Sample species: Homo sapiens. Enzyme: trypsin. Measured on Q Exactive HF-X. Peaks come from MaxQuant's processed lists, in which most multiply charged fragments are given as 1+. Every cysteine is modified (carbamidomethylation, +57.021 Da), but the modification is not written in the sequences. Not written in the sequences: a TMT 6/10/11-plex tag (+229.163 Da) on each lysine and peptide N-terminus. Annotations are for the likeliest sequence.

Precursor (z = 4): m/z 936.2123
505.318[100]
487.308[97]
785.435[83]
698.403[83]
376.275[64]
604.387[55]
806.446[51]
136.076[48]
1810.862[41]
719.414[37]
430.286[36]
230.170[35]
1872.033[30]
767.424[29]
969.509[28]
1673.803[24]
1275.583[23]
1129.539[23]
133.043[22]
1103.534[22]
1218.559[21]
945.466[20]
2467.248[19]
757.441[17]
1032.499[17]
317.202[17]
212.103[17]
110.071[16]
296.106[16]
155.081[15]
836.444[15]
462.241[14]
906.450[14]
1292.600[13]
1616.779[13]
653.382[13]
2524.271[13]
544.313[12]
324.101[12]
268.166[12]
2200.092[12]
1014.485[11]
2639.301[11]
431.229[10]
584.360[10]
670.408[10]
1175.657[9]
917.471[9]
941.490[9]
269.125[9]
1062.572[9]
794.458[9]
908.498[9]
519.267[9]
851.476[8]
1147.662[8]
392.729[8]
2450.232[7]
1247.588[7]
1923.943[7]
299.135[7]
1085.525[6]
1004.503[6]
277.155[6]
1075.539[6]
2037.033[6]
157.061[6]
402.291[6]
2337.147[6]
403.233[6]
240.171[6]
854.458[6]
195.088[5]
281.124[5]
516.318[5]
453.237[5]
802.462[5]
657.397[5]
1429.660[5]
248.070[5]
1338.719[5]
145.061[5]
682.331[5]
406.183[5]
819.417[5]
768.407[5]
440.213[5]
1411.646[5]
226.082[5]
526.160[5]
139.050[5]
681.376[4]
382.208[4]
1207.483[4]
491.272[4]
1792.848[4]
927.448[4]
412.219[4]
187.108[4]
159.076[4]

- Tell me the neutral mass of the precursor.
  3740.820 Da, which is the difference m/z − 1.00728 multiplied by 4.

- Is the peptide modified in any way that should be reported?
  Yes, record deamidation on N10.

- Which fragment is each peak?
  376.275 y(1) | 505.318 y(2) | 604.387 y(3) | 719.414 y(4) | 806.446 y(5) | 969.509 y(6) | 1129.539 y(7) | 1292.600 y(8) | 1616.779 y(11) | 1673.803 y(12) | 1810.862 y(13) | 1923.943 y(14) | 2037.033 y(15) | 2200.092 y(16) | 2467.248 y(19) | 2524.271 y(20) | 2639.301 y(21) | 317.202 b(1) | 430.286 b(2) | 487.308 b(3) | 584.360 b(4) | 698.403 b(5) | 785.435 b(6) | 945.466 b(7) | 1032.499 b(8) | 1103.534 b(9) | 1218.559 b(10) | 1275.583 b(11) | 1429.660 b(13) | 2337.147 b(21) | 2450.232 b(22) | 1792.848 y(13)-H2O | 681.376 b(5)-NH3 | 767.424 b(6)-H2O | 768.407 b(6)-NH3 | 927.448 b(7)-H2O | 1014.485 b(8)-H2O | 1085.525 b(9)-H2O | 1411.646 b(13)-H2O | 402.291 a(2) | 670.408 a(5) | 757.441 a(6) | 917.471 a(7) | 1004.503 a(8) | 1075.539 a(9) | 1247.588 a(11) | 155.081 internal GP | 159.076 internal SA | 195.088 internal HG | 212.103 internal PN | 248.070 internal SC | 268.166 internal LGP | 269.125 internal GPN | 277.155 internal LY | 281.124 internal PNS-H2O | 296.106 internal YC-CO | 299.135 internal PNS | 324.101 internal YC | 382.208 internal LGPN | 406.183 internal HGPN | 431.229 internal PGLY | 526.160 internal CYSD | 544.313 internal PGLYL | 657.397 internal PGLYLI | 110.071 H immonium | 133.043 C(cam) immonium | 136.076 Y immonium | 230.170 cleaved tag

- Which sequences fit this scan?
  SLGPNSCSAN(deam)GPGLYLIHGPNLYCYSDVEK (confidence 0.99)

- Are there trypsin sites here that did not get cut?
  It has none.

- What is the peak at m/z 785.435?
  Peak at m/z 785.435, assigned b(6): the first 6 residues (SLGPNS), charge 1+.

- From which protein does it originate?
  Hemopexin (HPX, P02790), residues 412 to 441.

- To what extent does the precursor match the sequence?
  Referenced to the computed m/z of 936.2128, the error is -0.5 ppm.